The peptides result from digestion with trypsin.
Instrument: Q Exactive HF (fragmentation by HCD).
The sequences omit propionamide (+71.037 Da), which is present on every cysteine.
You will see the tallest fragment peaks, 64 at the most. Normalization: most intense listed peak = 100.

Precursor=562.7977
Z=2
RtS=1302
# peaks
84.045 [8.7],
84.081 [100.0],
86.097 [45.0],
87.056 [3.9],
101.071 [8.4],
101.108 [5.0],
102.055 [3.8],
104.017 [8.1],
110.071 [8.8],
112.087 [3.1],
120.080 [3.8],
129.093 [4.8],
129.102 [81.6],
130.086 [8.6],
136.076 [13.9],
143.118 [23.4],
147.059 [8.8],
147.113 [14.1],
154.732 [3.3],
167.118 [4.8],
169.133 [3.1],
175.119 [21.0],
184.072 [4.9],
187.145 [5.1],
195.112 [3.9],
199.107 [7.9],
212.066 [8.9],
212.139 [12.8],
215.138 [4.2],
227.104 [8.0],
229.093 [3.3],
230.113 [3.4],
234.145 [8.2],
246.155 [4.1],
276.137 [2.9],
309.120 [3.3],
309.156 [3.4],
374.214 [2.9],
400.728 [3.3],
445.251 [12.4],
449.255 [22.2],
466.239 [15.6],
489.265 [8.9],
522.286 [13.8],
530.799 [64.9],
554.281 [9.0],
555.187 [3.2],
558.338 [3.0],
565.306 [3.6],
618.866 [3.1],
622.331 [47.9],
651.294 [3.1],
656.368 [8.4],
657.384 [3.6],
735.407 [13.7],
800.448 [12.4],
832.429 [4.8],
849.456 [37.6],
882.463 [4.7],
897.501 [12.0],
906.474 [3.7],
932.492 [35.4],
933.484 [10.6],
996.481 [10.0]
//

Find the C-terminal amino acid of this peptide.
Arginine, written R.

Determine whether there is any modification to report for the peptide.
Yes, as follows: oxidation on M2.

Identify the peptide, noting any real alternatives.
{"KM(+15.99)NLGVGAYR": "near certain, 99%"}

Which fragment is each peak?
- imm(K-NH3), 84.081
- precursor-CH4SO^2, 530.799
- y6, 622.331
- imm(L/I), 86.097
- y8, 849.456
- y9-CH4SO, 932.492
- y1, 175.119
- y4, 466.239
- imm(Y), 136.076
- y7, 735.407
- b2-CH4SO, 212.139
- y9, 996.481
- precursor-NH3^2, 554.281
- a1, 101.108
- y8-NH3, 832.429
- imm(N), 87.056
- y5, 565.306
- imm(R-NH3), 112.087
- b2, 276.137

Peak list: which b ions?
b2.

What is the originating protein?
Aspartate aminotransferase, mitochondrial (GOT2, P00505), residues 59 to 68.